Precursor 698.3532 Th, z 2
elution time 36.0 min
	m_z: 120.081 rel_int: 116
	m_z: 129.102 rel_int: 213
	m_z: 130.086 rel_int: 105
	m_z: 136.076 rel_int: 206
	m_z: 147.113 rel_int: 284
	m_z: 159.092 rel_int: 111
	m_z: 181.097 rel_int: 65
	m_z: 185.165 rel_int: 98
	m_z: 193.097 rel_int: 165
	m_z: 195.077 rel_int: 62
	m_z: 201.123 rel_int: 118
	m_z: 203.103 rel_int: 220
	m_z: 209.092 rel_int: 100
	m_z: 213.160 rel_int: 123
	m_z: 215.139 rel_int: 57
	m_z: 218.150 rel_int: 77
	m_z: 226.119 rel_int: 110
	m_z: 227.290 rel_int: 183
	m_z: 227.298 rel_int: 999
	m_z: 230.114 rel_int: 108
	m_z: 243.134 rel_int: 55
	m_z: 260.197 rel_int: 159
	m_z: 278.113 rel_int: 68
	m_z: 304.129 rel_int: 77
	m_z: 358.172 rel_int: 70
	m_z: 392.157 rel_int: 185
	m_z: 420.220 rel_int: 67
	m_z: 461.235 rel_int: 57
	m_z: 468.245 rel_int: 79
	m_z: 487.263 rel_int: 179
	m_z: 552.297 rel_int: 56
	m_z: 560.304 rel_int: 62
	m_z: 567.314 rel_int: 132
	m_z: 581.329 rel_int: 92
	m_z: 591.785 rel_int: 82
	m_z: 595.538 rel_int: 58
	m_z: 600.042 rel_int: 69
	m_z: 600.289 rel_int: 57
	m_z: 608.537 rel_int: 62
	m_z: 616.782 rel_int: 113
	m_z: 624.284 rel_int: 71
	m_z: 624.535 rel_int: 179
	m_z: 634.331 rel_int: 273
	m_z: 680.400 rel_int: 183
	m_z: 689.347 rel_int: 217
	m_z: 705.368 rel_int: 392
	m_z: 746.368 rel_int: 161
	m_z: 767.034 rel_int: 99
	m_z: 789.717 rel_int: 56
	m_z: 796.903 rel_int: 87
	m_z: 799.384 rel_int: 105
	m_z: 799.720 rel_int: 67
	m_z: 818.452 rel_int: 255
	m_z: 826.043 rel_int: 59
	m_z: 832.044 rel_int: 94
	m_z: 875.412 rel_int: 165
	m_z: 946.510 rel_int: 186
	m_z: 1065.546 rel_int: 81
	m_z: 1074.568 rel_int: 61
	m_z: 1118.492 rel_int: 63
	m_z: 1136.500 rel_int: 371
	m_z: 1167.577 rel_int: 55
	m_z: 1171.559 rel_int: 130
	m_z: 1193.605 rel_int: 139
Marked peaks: 203.103 [y2 +PS], 487.263 [y4 +RQ], 634.331 [y5 +F], 705.368 [y6 +A], 818.452 [y7 +L], 946.510 [y8 +Q], 1074.568 [y9 +Q], 1065.546 [b9], 1193.605 [b10 +Q], 304.129 [b3-H2O], 193.097 [a2], 689.347 [parent-H2O(2+)], 358.172 [TQQ internal], 120.081 [imm(F)], 136.076 [imm(Y)]
Candidate: GYTQQLAFRQPS (0.99)
Mods: none
Formula: C62H94N18O19
Monoisotopic mass: 1394.6943 Da
Precursor error: -1.7 ppm
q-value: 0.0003
Protein match: Complement C3 (C3, P01024)
Species: Homo sapiens
Precursor neutral mass: 1394.692 Da
Residues whose order the peaks leave open: G1-T3, P11-S12

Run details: Organism of origin: Homo sapiens. enzyme=trypsin. Precursors were fragmented using HCD; instrument: Orbitrap Exploris 480.